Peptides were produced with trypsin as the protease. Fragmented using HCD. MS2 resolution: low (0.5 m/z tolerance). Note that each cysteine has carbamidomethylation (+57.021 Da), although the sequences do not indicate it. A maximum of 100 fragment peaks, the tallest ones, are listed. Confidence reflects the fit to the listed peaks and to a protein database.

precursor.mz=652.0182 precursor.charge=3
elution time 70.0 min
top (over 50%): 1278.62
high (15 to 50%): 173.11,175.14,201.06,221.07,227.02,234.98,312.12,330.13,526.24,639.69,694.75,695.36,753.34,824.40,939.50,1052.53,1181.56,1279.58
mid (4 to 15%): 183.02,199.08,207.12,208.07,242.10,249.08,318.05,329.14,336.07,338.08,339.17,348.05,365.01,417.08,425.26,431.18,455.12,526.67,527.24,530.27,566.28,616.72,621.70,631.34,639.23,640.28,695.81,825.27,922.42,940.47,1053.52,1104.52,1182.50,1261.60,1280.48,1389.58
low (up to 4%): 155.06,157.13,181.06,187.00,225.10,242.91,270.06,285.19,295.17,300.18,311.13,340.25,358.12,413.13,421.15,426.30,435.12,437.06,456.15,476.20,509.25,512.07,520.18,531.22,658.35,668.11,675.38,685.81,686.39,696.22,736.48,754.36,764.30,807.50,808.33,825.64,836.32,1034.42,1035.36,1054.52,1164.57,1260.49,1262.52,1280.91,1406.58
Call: VTFSLQPELDANLTIHR (prob. 0.99)
Elemental formula: C87H140N24O27; Error: +0.4 ppm; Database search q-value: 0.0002; Observed mass: 1953.033 Da; Stretches of unproven order: V1-T2, L5-Q6
Ion assignments:
173.11  a2
175.14  y1
183.02  b2-H2O
201.06  b2
312.12  y2
330.13  b3-H2O
348.05  b3
425.26  y3
426.30  y3 isotope
435.12  b4
509.25  y4-NH3
526.24  y4
530.27  b5-H2O
639.23  y5
639.69  y11++
694.75  y12-H2O++
753.34  y6
754.36  y6 isotope
824.40  y7
825.27  y7 isotope
939.50  y8
940.47  y8 isotope
1052.53  y9
1053.52  y9 isotope
1164.57  y10-NH3
1181.56  y10
1182.50  y10 isotope
1261.60  y11-NH3
1262.52  y11-NH3 isotope
1278.62  y11
1279.58  y11 isotope